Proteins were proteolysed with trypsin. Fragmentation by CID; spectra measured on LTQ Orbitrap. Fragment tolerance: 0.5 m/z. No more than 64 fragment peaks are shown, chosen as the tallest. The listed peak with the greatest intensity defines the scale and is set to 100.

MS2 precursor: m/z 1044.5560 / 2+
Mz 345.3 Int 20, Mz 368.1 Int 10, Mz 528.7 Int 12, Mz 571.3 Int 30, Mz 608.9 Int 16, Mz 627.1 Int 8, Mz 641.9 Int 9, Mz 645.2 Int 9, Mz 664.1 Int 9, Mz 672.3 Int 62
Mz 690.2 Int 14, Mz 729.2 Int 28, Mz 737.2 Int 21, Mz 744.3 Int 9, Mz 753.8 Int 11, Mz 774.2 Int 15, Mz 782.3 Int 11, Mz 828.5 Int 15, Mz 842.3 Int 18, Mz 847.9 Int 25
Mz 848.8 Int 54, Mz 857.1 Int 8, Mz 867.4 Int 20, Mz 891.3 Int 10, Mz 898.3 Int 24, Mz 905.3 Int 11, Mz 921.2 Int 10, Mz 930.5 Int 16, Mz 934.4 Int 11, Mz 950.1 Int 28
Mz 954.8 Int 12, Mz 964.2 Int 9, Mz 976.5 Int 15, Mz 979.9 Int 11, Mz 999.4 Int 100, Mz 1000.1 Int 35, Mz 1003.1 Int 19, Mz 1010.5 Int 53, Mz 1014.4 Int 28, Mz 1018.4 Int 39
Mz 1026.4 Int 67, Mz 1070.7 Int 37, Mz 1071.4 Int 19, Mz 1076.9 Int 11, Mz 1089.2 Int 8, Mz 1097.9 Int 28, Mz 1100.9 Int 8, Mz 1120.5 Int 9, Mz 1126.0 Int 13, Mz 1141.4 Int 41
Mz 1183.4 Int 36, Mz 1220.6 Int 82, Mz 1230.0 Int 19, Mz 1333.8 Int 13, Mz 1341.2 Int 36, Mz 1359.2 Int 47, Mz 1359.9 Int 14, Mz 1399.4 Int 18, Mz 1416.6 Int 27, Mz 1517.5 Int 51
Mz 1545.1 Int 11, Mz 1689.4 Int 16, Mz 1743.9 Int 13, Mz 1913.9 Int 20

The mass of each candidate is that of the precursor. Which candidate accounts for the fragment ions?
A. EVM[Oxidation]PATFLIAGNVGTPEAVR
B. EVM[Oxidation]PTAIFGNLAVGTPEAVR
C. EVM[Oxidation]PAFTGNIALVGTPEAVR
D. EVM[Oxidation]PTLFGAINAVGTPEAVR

A, namely EVM[Oxidation]PATFLIAGNVGTPEAVR.

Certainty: 0.90
Fragment assignments: y3 345.3, y5 571.3, y6 672.3, y7 729.2, y8 828.5, y10 999.4, y11 1070.7, y12 1183.4, y17++ 857.1, y18++ 930.5, y19++ 979.9, b6 645.2, b8 905.3, b9 1018.4, b10 1089.2, b14 1416.6, b15 1517.5, b17 1743.9, b19 1913.9, b6-H2O 627.1, b7-H2O 774.2, b10-H2O 1071.4